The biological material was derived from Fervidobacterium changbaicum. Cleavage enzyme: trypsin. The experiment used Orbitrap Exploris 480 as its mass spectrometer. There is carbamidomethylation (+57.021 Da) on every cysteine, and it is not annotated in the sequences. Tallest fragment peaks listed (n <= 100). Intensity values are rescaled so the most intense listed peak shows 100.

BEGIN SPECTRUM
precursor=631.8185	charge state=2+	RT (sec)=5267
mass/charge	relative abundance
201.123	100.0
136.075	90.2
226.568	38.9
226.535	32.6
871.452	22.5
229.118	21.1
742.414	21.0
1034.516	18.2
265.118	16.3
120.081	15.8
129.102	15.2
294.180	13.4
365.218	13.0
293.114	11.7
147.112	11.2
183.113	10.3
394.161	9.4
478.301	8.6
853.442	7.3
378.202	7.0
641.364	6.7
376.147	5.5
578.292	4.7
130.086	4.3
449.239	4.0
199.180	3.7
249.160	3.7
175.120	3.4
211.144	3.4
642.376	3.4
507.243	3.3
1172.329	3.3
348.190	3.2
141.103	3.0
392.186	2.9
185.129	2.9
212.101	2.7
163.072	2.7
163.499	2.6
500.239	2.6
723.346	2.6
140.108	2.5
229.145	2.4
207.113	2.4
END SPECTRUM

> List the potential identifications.
DLYETYLAFK (99%)

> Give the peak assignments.
147.112 is y1 | 294.180 is y2 | 365.218 is y3 | 478.301 is y4 | 641.364 is y5 | 742.414 is y6 | 871.452 is y7 | 1034.516 is y8 | 229.118 is b2 | 392.186 is b3 | 129.102 is y1-H2O | 130.086 is y1-NH3 | 348.190 is y3-NH3 | 853.442 is y7-H2O | 201.123 is a2 | 185.129 is LA internal | 265.118 is TY internal | 293.114 is YE internal | 376.147 is YET-H2O internal | 378.202 is TYL internal | 394.161 is YET internal | 449.239 is TYLA internal | 507.243 is LYET internal | 120.081 is imm. F | 136.075 is imm. Y